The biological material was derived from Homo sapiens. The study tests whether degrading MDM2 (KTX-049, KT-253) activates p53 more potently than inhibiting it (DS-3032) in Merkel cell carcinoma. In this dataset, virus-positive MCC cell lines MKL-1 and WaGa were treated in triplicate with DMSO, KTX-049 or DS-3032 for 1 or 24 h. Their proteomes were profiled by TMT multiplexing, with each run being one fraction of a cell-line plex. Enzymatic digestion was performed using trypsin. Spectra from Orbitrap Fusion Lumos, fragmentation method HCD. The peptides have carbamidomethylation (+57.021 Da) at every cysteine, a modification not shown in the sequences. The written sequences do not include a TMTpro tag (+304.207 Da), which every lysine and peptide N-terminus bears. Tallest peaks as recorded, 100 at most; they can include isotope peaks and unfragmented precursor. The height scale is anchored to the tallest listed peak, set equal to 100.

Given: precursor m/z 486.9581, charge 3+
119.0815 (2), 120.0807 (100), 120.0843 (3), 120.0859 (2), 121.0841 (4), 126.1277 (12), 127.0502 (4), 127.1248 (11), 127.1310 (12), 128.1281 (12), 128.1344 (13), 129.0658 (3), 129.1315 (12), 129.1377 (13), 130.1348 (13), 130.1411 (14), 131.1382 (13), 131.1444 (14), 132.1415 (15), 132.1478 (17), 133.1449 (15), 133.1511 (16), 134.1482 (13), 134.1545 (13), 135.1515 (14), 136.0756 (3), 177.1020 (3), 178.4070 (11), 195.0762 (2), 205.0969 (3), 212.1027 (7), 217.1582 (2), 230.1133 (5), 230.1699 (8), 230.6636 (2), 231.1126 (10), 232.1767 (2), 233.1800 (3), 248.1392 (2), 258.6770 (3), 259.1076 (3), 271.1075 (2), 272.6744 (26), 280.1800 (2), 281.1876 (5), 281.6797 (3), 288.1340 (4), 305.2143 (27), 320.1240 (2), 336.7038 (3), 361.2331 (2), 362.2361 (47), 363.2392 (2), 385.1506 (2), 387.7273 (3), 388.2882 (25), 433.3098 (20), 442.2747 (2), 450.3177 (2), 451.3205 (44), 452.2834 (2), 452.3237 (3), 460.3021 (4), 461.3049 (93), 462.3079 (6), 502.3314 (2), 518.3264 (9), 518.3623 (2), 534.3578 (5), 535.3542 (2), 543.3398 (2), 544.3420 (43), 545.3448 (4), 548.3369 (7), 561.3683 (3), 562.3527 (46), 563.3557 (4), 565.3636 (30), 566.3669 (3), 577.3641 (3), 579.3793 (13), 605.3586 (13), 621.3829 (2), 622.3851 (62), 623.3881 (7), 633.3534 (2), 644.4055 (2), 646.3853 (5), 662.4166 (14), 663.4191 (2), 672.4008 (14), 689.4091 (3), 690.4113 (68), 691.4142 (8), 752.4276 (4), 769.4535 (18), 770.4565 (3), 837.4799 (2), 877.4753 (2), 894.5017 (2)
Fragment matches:
451.3205 → y1 +K
565.3636 → y2 +N
622.3851 → y3 +G
769.4535 → y4 +F
362.2361 → b1 +G
461.3049 → b2 +V
562.3527 → b3 +T
690.4113 → b4 +Q
837.4799 → b5 +F
894.5017 → b6 +G
548.3369 → y2-17
605.3586 → y3-17
752.4276 → y4-17
544.3420 → b3-18
672.4008 → b4-18
877.4753 → b6-17
433.3098 → a2
534.3578 → a3
662.4166 → a4
177.1020 → int. FG-28
205.0969 → int. FG
212.1027 → int. TQ-18
230.1133 → int. TQ
120.0807 → imm F
305.2143 → intact tag
126.1277 → tag reporter
127.1248 → tag reporter
127.1310 → tag reporter
128.1281 → tag reporter
128.1344 → tag reporter
129.1315 → tag reporter
129.1377 → tag reporter
130.1348 → tag reporter
130.1411 → tag reporter
131.1382 → tag reporter
131.1444 → tag reporter
132.1415 → tag reporter
132.1478 → tag reporter
133.1449 → tag reporter
133.1511 → tag reporter
134.1482 → tag reporter
134.1545 → tag reporter
135.1515 → tag reporter
121.0841 → imm F isotope
363.2392 → b1 isotope
452.3237 → y1 isotope
462.3079 → b2 isotope
545.3448 → b3-18 isotope
563.3557 → b3 isotope
566.3669 → y2 isotope
623.3881 → y3 isotope
663.4191 → a4 isotope
691.4142 → b4 isotope
770.4565 → y4 isotope
Sequences that fit:
1. GVTQFGNK: 99%
Mods: only the fixed ones | Theoretical neutral mass: 1457.8488 Da | Explained intensity: 83% | Backbone bonds with an ion: 7 of 7 | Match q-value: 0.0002 | Organism: Homo sapiens | Measured neutral mass: 1457.852 Da